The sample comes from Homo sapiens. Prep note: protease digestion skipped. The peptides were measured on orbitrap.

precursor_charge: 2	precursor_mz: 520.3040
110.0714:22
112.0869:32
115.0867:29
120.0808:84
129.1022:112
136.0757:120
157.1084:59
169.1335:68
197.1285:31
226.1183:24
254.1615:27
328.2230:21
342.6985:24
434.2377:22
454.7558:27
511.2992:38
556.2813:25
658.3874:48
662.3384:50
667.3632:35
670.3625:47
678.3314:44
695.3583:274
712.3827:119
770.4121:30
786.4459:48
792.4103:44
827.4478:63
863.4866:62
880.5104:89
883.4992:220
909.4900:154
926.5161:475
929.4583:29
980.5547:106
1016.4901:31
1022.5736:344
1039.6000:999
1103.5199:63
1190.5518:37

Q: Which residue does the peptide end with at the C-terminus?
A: L/I = leucine or isoleucine.

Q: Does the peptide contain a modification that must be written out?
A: No, none to report.

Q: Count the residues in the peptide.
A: Residues: 9.

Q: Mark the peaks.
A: y3 +PVL 328.2230, y6 +SSR 658.3874, y7 +Q 786.4459, y8 +P 883.4992, b2 +RP 254.1615, b5 +QSS 556.2813, b6 +R 712.3827, b8++ +PV 454.7558, b6-NH3 695.3583, b7-NH3 792.4103, p-H2O++ 511.2992, p 1039.6000, R-NH3 immonium 112.0869

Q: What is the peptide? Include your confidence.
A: {"RPQSSRPVL": "99%"}

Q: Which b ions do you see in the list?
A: b2, b5, b6 and b8.